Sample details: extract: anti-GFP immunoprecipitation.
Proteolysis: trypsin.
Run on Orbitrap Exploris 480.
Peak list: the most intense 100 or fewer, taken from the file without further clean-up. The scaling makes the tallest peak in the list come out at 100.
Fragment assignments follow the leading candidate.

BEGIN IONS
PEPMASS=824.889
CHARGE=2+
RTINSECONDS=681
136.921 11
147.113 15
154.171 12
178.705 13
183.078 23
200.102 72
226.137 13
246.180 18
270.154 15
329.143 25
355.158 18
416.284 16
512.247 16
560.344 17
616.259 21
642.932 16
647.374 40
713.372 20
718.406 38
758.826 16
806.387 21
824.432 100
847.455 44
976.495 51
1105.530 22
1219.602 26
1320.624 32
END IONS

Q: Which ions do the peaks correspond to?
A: 147.113 = y1 +K; 246.180 = y2 +V; 416.284 = y4 +AV; 560.344 = y6 +GS; 647.374 = y7 +S; 718.406 = y8 +A; 847.455 = y9 +E; 976.495 = y10 +E; 1105.530 = y11 +E; 1219.602 = y12 +N; 1320.624 = y13 +T; 200.102 = b2 +AQ; 329.143 = b3 +E; 183.078 = b2-NH3

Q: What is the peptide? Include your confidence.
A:
#1 AQETNEEEASGSAVVK - 99%

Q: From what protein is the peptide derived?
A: (thale cress) hypothetical protein (At3g13940, A0A7G2EPU5), residues 164 to 179; number of other genes with the same peptide: 2.

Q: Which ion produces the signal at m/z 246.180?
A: Ion: y2. m/z: 246.180. Corresponds to the last 2 residues (VK), charge 1+.

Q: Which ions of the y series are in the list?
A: y1, y2, y4, y6, y7, y8, y9, y10, y11, y12 and y13.

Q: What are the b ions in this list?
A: b2 and b3.